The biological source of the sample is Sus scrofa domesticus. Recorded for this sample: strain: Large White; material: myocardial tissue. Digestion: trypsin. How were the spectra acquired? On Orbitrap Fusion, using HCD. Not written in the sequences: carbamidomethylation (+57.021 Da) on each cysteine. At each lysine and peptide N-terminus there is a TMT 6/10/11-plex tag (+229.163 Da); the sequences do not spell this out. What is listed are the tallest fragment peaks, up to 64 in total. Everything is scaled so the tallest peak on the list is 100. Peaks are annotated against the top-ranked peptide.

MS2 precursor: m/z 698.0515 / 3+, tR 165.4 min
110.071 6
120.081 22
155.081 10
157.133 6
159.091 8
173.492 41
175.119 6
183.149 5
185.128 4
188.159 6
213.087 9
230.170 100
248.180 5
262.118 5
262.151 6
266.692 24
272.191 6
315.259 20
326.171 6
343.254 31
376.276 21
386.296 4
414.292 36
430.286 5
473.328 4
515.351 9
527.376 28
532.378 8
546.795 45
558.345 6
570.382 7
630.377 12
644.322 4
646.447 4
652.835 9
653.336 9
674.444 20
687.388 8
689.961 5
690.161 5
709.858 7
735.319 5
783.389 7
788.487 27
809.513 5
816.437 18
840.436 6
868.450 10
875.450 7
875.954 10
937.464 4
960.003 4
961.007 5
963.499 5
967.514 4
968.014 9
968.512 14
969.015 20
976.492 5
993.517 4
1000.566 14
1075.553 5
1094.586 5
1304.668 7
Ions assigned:
| m/z | ion |
|---|---|
| 120.081 | imm F |
| 157.133 | int(AL-CO) |
| 159.091 | imm W |
| 185.128 | int(AL) |
| 213.087 | int(PD) |
| 230.170 | tag ion |
| 262.118 | int(FN) |
| 266.692 | y(2)(2+) |
| 315.259 | a(1) |
| 343.254 | b(1) |
| 376.276 | y(1) |
| 386.296 | a(2) |
| 414.292 | b(2) |
| 515.351 | y(2)-NH3 |
| 527.376 | b(3) |
| 532.378 | y(2) |
| 546.795 | y(6)(2+) |
| 630.377 | y(3)-NH3 |
| 644.322 | y(8)-NH3(2+) |
| 646.447 | a(4) |
| 652.835 | y(8)(2+) |
| 653.336 | y(8)(2+) iso1 |
| 674.444 | b(4) |
| 709.858 | y(9)(2+) |
| 783.389 | y(10)(2+) |
| 788.487 | b(5) |
| 875.450 | y(12)(2+) |
| 875.954 | y(12)(2+) iso1 |
| 976.492 | y(5)-NH3 |
| 993.517 | y(5) |
| 1000.566 | b(7) |
| 1075.553 | y(6)-NH3 |
| 1304.668 | y(8) |
Sequence: LALFNPDVCWDRK
Chance of being right: 0.99
Competing matches: none in contention
Modified residues: only the fixed ones
Molecular formula: C90[13C]8H152N22[15N]2O24S
Precursor mass error: -0.7 ppm
Matched intensity: 68%
Measured neutral mass: 2091.133 Da